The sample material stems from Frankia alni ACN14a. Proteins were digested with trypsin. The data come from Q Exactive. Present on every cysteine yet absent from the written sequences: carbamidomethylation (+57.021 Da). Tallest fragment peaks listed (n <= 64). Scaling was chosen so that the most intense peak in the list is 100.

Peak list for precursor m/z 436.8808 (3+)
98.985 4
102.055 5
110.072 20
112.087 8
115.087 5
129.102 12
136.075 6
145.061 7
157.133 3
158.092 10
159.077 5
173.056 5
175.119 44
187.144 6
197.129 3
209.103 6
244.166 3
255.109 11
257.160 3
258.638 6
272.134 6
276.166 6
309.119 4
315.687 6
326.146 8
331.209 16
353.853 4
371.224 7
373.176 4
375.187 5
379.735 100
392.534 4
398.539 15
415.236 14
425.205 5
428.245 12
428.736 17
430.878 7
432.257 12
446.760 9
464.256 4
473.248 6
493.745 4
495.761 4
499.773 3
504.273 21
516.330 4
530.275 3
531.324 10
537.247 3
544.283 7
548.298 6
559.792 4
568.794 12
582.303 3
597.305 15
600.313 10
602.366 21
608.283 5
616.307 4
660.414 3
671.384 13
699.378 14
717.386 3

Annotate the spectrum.
175.119 → y1
504.273 → y9²⁺
331.209 → y3
398.539 → y11³⁺
597.305 → y11²⁺
568.794 → y10²⁺
158.092 → y1-NH3
446.760 → y8²⁺
112.087 → R-NH3 immonium
145.061 → a2
430.878 → precursor-H2O³⁺
136.075 → Y immonium
102.055 → E immonium
173.056 → b2
495.761 → y9-NH3²⁺
559.792 → y10-H2O²⁺
516.330 → y5
257.160 → y2-NH3

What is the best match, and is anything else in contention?
DGEDRYGGKGVR, probability 0.99